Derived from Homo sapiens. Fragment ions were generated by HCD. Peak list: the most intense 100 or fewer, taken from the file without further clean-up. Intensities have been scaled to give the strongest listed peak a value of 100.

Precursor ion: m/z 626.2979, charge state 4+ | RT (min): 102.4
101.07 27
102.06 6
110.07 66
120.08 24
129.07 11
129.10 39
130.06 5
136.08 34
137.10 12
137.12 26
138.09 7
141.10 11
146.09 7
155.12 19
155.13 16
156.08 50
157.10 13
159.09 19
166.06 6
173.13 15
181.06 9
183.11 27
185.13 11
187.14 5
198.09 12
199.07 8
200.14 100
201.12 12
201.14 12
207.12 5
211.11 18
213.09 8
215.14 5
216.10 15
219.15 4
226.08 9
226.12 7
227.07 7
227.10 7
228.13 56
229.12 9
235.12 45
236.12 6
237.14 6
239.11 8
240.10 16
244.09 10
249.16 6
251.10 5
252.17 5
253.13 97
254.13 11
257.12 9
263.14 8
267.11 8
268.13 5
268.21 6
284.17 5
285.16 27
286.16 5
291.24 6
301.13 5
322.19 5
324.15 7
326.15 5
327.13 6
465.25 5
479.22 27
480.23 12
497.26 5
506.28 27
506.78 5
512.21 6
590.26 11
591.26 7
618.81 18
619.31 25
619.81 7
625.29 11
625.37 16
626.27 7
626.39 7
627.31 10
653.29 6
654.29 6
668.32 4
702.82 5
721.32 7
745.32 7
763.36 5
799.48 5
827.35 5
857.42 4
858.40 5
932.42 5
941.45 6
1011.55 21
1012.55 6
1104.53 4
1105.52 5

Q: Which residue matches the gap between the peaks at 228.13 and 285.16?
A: It works out to 57.03, which fits glycine (G) (residue mass 57.02).

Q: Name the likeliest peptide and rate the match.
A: NLGVQQSQGWVHYM(ox)IHEPEPH, confident, 99%

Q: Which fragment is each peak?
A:
101.07 immonium Q
102.06 immonium E
110.07 immonium H
129.10 internal GV-28
136.08 immonium Y
156.08 y1
157.10 internal GV
159.09 immonium W
198.09 internal QS-18
200.14 a2
201.14 a2+i
211.11 b2-17
216.10 internal QS
227.10 internal EP
228.13 b2
235.12 y2-18
236.12 y2-18+i
237.14 internal VH
239.11 internal HE-28
253.13 y2
254.13 y2+i
257.12 internal QQ
267.11 internal HE
268.13 b3-17
285.16 b3
286.16 b3+i
301.13 internal HY
324.15 internal PEP
479.22 y4
480.23 y4+i
590.26 y5-18
591.26 y5-18+i
653.29 y10^2
702.82 y11^2
745.32 y6
941.45 y8-64

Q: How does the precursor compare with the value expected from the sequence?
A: Error +3.1 ppm vs. calculated m/z 626.2959.

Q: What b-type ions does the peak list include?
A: b2 and b3.